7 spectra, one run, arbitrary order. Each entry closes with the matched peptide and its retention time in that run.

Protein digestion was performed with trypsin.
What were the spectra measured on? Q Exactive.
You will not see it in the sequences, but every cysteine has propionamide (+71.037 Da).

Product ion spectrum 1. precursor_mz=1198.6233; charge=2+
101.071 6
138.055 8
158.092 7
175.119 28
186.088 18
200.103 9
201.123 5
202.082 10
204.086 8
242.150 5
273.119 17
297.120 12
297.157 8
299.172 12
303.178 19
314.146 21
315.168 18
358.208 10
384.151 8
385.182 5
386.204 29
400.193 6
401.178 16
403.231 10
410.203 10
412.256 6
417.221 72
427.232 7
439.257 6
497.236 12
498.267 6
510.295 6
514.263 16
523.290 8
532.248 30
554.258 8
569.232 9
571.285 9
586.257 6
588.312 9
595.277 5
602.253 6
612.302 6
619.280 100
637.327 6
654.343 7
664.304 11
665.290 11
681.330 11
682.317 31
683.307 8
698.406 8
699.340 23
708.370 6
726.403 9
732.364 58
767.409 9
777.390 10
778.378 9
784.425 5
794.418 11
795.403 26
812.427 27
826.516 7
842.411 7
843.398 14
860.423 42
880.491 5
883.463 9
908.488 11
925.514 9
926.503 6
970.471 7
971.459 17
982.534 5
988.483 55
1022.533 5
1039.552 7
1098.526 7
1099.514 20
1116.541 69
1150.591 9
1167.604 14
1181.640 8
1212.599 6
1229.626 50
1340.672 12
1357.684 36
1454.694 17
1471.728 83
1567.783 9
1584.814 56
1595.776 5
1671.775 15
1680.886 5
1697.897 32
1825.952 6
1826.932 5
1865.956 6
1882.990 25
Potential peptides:
1. ISNAQGQLLNQLQQQLSDNQR	0.99
Fragment matches:
175.119 y1
303.178 y2
417.221 y3
532.248 y4
619.280 y5
732.364 y6
860.423 y7
988.483 y8
1116.541 y9
1229.626 y10
1357.684 y11
1471.728 y12
1584.814 y13
1697.897 y14
1825.952 y15
1882.990 y16
201.123 b2
315.168 b3
386.204 b4
514.263 b5
571.285 b6
699.340 b7
812.427 b8
925.514 b9
1039.552 b10
1167.604 b11
158.092 y1-NH3
400.193 y3-NH3
602.253 y5-NH3
842.411 y7-H2O
843.398 y7-NH3
970.471 y8-H2O
971.459 y8-NH3
1098.526 y9-H2O
1099.514 y9-NH3
1212.599 y10-NH3
1454.694 y12-NH3
1567.783 y13-NH3
1865.956 y16-NH3
297.157 b3-H2O
497.236 b5-NH3
554.258 b6-NH3
681.330 b7-H2O
682.317 b7-NH3
794.418 b8-H2O
795.403 b8-NH3
908.488 b9-NH3
1022.533 b10-NH3
1150.591 b11-NH3
358.208 a4
186.088 NA internal
200.103 AQ internal
202.082 SN internal
242.150 QL internal
273.119 SNA internal
299.172 GQL internal
314.146 NAQ internal
385.182 QQQ internal
401.178 SNAQ internal
412.256 GQLL internal
427.232 QGQL internal
498.267 QLQQ internal
101.071 Q immonium
Elution time: 45.9 minutes

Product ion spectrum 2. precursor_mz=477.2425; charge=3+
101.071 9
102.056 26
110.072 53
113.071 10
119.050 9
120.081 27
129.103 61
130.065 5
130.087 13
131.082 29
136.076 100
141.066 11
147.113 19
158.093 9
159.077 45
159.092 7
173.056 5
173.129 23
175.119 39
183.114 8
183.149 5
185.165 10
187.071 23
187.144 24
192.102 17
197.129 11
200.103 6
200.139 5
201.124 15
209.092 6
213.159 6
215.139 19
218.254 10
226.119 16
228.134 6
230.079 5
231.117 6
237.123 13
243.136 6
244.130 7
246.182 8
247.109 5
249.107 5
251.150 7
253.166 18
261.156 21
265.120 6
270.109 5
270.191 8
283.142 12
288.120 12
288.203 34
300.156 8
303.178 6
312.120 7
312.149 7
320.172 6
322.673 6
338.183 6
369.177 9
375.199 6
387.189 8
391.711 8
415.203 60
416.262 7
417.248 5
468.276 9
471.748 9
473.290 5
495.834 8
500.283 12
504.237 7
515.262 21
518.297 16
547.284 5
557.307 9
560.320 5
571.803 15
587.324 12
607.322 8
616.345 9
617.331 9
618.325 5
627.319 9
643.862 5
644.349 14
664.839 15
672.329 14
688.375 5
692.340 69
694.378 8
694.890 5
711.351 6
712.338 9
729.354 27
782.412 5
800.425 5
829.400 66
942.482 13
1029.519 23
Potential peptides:
1. TGELSIHCTELR	0.99
Fragment matches:
175.119 y1
288.203 y2
417.248 y3
518.297 y4
692.340 y5
829.400 y6
415.203 y6²⁺
942.482 y7
471.748 y7²⁺
1029.519 y8
515.262 y8²⁺
571.803 y9²⁺
664.839 y11²⁺
159.077 b2
288.120 b3
158.093 y1-NH3
270.191 y2-H2O
500.283 y4-H2O
627.319 y10-H2O²⁺
141.066 b2-H2O
270.109 b3-H2O
131.082 a2
300.156 GEL internal
320.172 SIH-H2O internal
338.183 SIH internal
387.189 GELS internal
102.056 E immonium
110.072 H immonium
Elution time: 25.9 minutes

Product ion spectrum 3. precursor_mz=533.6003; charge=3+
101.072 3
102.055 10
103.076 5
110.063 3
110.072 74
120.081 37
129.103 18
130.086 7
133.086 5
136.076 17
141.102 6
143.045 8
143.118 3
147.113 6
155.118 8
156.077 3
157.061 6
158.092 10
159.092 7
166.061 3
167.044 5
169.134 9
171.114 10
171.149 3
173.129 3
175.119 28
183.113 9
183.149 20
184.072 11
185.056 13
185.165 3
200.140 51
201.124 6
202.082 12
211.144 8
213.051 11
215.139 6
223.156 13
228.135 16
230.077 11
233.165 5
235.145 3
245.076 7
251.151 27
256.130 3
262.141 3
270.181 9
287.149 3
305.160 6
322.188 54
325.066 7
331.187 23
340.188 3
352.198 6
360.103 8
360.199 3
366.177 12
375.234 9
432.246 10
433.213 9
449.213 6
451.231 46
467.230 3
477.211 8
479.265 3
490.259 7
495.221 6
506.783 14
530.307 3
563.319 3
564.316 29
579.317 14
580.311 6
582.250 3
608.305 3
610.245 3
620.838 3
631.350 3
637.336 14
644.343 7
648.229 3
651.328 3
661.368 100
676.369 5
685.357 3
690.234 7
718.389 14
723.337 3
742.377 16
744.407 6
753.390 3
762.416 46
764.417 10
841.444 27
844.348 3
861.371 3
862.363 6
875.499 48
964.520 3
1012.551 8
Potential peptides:
1. NDEDLHLTPIEFR	0.99
Fragment matches:
175.119 y1
322.188 y2
451.231 y3
564.316 y4
661.368 y5
331.187 y5²⁺
762.416 y6
875.499 y7
1012.551 y8
506.783 y8²⁺
563.319 y9²⁺
620.838 y10²⁺
685.357 y11²⁺
230.077 b2
158.092 y1-NH3
305.160 y2-NH3
644.343 y5-NH3
744.407 y6-H2O
213.051 b2-NH3
202.082 a2
183.149 PI-CO internal
211.144 PI internal
215.139 LT internal
223.156 LH-CO internal
245.076 DE internal
251.151 LH internal
340.188 PIE internal
352.198 HLT internal
360.103 DED internal
366.177 DLH internal
479.265 DLHL internal
495.221 EDLH internal
102.055 E immonium
110.072 H immonium
120.081 F immonium
Elution time: 38.1 minutes

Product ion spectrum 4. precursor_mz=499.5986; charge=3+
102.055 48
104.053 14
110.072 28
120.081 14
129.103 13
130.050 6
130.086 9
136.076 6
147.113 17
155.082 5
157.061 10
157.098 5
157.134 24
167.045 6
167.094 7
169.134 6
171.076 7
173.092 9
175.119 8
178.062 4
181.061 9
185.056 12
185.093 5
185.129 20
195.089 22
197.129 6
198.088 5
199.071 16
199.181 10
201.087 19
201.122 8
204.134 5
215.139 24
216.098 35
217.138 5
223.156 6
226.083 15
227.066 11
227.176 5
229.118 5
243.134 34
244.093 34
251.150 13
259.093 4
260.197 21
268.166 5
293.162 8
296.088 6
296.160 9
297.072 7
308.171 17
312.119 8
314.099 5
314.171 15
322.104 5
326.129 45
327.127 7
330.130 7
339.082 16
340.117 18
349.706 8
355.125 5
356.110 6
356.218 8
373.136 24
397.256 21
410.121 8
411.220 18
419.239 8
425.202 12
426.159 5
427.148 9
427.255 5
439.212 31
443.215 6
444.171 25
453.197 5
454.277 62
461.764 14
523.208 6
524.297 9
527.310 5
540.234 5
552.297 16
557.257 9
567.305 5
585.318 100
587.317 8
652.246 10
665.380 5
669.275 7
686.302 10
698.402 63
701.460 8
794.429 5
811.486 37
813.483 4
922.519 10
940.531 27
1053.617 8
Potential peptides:
1. NEEALELLMGHLK	0.99
Fragment matches:
147.113 y1
260.197 y2
397.256 y3
454.277 y4
585.318 y5
293.162 y5²⁺
698.402 y6
349.706 y6²⁺
811.486 y7
940.531 y8
1053.617 y9
527.310 y9²⁺
244.093 b2
373.136 b3
444.171 b4
557.257 b5
686.302 b6
129.103 y1-H2O
130.086 y1-NH3
922.519 y8-H2O
461.764 y8-H2O²⁺
226.083 b2-H2O
227.066 b2-NH3
355.125 b3-H2O
356.110 b3-NH3
426.159 b4-H2O
427.148 b4-NH3
540.234 b5-NH3
669.275 b6-NH3
216.098 a2
157.134 AL-CO internal
167.094 GH-CO internal
173.092 EA-CO internal
185.129 AL internal
195.089 GH internal
199.181 LL-CO internal
201.087 EA internal
215.139 LE-CO internal
223.156 HL-CO internal
227.176 LL internal
243.134 LE internal
251.150 HL internal
259.093 EE internal
296.160 EAL-H2O internal
308.171 GHL internal
312.119 EEA-H2O internal
314.171 EAL internal
326.129 MGH internal
330.130 EEA internal
356.218 LEL internal
427.255 ALEL internal
439.212 LMGH internal
443.215 EEAL internal
102.055 E immonium
104.053 M immonium
110.072 H immonium
Elution time: 47.5 minutes

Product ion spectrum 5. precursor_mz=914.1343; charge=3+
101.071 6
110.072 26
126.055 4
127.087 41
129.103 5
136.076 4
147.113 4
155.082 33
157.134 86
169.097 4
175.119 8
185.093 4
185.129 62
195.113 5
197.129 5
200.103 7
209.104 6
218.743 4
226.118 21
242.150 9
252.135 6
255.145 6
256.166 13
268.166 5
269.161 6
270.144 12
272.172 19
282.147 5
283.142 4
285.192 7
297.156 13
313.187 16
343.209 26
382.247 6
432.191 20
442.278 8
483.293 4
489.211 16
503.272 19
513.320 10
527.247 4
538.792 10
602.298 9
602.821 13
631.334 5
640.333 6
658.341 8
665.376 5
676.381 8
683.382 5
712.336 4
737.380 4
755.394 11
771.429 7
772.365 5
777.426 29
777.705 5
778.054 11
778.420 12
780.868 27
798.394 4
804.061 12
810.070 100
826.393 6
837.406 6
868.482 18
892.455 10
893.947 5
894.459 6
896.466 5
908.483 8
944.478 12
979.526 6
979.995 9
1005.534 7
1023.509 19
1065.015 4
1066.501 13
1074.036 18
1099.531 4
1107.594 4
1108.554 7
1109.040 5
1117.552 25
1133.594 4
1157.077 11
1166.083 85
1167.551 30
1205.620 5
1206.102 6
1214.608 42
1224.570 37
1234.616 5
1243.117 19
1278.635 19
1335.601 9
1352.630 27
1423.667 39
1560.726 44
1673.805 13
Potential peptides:
1. AIAGPPSTSATLIHAQGTCDTYAVAPR	0.99
Fragment matches:
175.119 y1
272.172 y2
343.209 y3
442.278 y4
513.320 y5
676.381 y6
777.426 y7
892.455 y8
1066.501 y9
1167.551 y10
1224.570 y11
1352.630 y12
1423.667 y13
712.336 y13²⁺
1560.726 y14
780.868 y14²⁺
1673.805 y15
837.406 y15²⁺
893.947 y16²⁺
944.478 y17²⁺
979.995 y18²⁺
1023.509 y19²⁺
1074.036 y20²⁺
1117.552 y21²⁺
1166.083 y22²⁺
1214.608 y23²⁺
1243.117 y24²⁺
1278.635 y25²⁺
185.129 b2
256.166 b3
313.187 b4
255.145 y2-NH3
1335.601 y12-NH3
1065.015 y20-H2O²⁺
1108.554 y21-H2O²⁺
1109.040 y21-NH3²⁺
1157.077 y22-H2O²⁺
1206.102 y23-NH3²⁺
778.420 b17-H2O²⁺
157.134 a2
285.192 a4
127.087 GP-CO internal
155.082 GP internal
169.097 AP internal
185.093 PS internal
195.113 PP internal
200.103 AQ internal
209.104 HA internal
226.118 AGP internal
242.150 IAG internal
252.135 GPP internal
268.166 VAP internal
282.147 PPS internal
101.071 Q immonium
110.072 H immonium
136.076 Y immonium
Elution time: 31.9 minutes

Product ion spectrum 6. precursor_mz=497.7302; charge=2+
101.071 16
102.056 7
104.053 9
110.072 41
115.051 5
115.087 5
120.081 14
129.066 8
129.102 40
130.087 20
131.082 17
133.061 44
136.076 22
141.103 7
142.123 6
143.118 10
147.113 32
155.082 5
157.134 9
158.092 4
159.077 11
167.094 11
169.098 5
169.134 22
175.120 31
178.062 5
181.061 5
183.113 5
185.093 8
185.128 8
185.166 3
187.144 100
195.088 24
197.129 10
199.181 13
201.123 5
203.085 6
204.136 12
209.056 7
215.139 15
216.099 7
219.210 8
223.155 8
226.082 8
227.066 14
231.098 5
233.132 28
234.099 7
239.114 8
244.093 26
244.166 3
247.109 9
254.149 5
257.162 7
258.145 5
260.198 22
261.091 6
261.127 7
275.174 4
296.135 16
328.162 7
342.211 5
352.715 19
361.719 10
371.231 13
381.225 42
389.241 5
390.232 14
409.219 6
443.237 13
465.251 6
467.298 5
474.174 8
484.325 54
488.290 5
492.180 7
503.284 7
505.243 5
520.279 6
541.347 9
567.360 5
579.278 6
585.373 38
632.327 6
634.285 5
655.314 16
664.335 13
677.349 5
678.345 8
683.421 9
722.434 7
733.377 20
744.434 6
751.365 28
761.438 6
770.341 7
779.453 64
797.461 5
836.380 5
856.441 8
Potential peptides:
1. DQSGSMELK	0.99
Fragment matches:
147.113 y1
260.198 y2
389.241 y3
520.279 y4
664.335 y6
751.365 y7
244.093 b2
129.102 y1-H2O
130.087 y1-NH3
371.231 y3-H2O
226.082 b2-H2O
227.066 b2-NH3
216.099 a2
101.071 Q immonium
102.056 E immonium
104.053 M immonium
Elution time: 19.5 minutes

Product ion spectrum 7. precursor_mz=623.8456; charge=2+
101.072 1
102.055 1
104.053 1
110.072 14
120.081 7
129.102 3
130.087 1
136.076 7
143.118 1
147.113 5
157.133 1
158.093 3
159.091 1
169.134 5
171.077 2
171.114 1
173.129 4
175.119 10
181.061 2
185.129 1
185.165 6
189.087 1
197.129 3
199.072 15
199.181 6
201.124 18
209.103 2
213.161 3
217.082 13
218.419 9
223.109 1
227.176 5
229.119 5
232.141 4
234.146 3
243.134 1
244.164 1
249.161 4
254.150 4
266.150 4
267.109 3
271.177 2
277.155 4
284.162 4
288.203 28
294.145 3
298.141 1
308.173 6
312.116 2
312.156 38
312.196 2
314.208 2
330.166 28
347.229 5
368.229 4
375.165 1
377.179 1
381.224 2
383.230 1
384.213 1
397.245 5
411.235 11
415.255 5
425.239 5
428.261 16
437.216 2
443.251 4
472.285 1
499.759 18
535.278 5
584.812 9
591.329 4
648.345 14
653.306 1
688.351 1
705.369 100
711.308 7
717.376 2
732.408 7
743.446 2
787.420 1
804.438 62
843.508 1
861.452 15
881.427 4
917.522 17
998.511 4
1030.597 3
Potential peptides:
1. ESLLVGGYPVGR	0.99
Fragment matches:
175.119 y1
232.141 y2
428.261 y4
591.329 y5
648.345 y6
705.369 y7
804.438 y8
917.522 y9
1030.597 y10
217.082 b2
330.166 b3
443.251 b4
158.093 y1-NH3
411.235 y4-NH3
199.072 b2-H2O
312.156 b3-H2O
425.239 b4-H2O
102.055 a1
189.087 a2
415.255 a4
169.134 PV-CO internal
173.129 SL-CO internal
185.165 LV-CO internal
197.129 PV internal
199.181 LL-CO internal
201.124 SL internal
213.161 LV internal
227.176 LL internal
254.150 PVG internal
314.208 SLL internal
375.165 GGYP internal
136.076 Y immonium
Elution time: 35.0 minutes